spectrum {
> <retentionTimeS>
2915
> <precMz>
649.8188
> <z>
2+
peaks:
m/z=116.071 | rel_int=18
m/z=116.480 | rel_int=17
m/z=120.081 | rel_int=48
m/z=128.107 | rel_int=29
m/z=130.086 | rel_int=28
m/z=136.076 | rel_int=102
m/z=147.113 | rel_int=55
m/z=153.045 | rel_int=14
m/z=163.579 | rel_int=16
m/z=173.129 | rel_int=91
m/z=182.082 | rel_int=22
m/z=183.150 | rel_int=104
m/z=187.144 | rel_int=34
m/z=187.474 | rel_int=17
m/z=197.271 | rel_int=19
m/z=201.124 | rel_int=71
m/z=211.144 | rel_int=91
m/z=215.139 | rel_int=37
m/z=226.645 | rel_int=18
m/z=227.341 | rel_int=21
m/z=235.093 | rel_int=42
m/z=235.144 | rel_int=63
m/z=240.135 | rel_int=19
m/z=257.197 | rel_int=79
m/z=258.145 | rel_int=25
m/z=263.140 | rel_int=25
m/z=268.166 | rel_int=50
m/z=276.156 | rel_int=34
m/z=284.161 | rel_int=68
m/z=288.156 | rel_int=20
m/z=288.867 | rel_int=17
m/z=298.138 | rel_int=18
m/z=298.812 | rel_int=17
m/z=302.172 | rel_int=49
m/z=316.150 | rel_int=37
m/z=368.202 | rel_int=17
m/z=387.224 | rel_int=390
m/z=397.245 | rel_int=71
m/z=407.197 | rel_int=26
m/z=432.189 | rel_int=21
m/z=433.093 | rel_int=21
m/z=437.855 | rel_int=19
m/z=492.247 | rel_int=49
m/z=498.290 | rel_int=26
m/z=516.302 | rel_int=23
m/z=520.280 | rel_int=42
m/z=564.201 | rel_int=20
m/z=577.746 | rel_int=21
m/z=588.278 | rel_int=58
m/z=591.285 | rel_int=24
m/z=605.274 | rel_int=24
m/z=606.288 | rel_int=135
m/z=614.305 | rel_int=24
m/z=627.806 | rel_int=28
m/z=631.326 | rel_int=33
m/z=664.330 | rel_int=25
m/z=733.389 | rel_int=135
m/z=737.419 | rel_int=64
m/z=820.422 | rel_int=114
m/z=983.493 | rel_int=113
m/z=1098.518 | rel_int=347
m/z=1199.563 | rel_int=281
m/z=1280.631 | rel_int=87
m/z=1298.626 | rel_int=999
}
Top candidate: VTDYGKDLMEK
ID confidence: 99%
Modifications: none; Precursor error: +0.5 ppm; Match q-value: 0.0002; From protein: Apolipoprotein A-II (APOA2, P02652); Residues: 41-51; Neutral mass: 1297.623 Da
Ion assignments:
* 130.086 = y1-NH3
* 136.076 = imm(Y)
* 147.113 = y1
* 173.129 = a2
* 201.124 = b2
* 258.145 = y2-H2O
* 276.156 = y2
* 288.156 = a3
* 298.138 = b3-H2O
* 316.150 = b3
* 407.197 = y3
* 492.247 = y8²⁺
* 520.280 = y4
* 591.285 = y10-H2O²⁺
* 664.330 = b6
* 820.422 = y7
* 983.493 = y8
* 1098.518 = y9
* 1199.563 = y10
* 1298.626 = precursor

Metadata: Sampled organism(s): Homo sapiens. Sample details: material: primary tumor tissue (colon); clinical group: colorectal adenocarcinoma; extract: HLA class I peptides (W6/32 immunoprecipitation). The workflow contained no protease digestion step. The data come from Orbitrap Ascend.